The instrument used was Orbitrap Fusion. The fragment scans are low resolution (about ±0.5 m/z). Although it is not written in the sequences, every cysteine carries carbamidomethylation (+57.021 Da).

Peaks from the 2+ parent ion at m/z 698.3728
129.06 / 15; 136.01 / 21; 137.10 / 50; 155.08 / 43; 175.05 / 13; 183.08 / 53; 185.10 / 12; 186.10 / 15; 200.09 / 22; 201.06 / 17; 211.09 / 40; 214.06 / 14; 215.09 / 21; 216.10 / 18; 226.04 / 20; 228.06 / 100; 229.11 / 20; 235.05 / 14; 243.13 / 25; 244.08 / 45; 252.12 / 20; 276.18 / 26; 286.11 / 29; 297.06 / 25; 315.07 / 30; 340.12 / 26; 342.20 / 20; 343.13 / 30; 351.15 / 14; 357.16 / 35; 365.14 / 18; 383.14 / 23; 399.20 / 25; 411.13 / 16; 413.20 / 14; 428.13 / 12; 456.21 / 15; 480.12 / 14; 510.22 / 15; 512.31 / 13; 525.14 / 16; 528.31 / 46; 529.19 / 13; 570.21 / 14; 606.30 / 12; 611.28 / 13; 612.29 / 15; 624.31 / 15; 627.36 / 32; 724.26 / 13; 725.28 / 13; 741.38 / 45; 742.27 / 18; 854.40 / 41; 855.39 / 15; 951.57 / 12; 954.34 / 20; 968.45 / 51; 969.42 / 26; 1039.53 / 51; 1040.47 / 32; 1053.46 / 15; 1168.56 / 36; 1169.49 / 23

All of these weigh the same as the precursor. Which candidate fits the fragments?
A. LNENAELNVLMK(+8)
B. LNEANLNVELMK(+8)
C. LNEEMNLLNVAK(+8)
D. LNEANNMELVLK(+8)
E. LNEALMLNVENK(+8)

B fits best. Ion matches (b and y): 11 for A, 13 for B, 7 for C, 9 for D and 10 for E.

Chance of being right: 99%
Fragment matches: y(1)-H2O = 137.10; y(1) = 155.08; a(2) = 200.09; b(2)-NH3 = 211.09; b(2) = 228.06; y(2) = 286.11; b(3)-NH3 = 340.12; b(3) = 357.16; y(3) = 399.20; b(4)-NH3 = 411.13; b(4) = 428.13; y(4)-H2O = 510.22; b(5)-NH3 = 525.14; y(4) = 528.31; y(4) isotope = 529.19; y(5) = 627.36; y(6) = 741.38; y(6) isotope = 742.27; y(7) = 854.40; y(7) isotope = 855.39; y(8) = 968.45; y(8) isotope = 969.42; y(9) = 1039.53; y(9) isotope = 1040.47; y(10) = 1168.56; y(10) isotope = 1169.49